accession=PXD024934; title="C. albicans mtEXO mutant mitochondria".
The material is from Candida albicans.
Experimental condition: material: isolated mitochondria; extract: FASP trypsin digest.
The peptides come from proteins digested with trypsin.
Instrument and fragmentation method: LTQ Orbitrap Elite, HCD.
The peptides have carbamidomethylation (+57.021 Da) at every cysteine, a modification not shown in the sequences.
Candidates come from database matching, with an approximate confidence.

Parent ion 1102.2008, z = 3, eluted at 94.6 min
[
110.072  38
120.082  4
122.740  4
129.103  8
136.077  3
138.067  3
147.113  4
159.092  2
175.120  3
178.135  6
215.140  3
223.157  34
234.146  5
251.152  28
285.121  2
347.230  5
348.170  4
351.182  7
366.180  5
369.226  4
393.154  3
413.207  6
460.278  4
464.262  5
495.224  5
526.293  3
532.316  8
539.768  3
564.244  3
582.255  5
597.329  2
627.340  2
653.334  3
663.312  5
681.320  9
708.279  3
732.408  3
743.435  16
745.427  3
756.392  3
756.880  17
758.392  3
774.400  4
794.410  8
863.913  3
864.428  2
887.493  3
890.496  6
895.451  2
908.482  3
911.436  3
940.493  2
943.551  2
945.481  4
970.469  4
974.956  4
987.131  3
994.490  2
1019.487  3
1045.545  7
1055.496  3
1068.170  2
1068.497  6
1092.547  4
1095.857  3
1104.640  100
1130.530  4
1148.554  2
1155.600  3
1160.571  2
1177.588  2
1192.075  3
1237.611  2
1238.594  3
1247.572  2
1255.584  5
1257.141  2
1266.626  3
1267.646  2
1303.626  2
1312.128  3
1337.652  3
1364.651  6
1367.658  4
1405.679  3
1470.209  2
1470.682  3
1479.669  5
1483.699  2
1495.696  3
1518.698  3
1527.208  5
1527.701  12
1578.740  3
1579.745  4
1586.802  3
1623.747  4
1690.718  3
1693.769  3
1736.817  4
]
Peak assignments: none
Leading candidate: no confident match
Precursor neutral mass: 3303.581 Da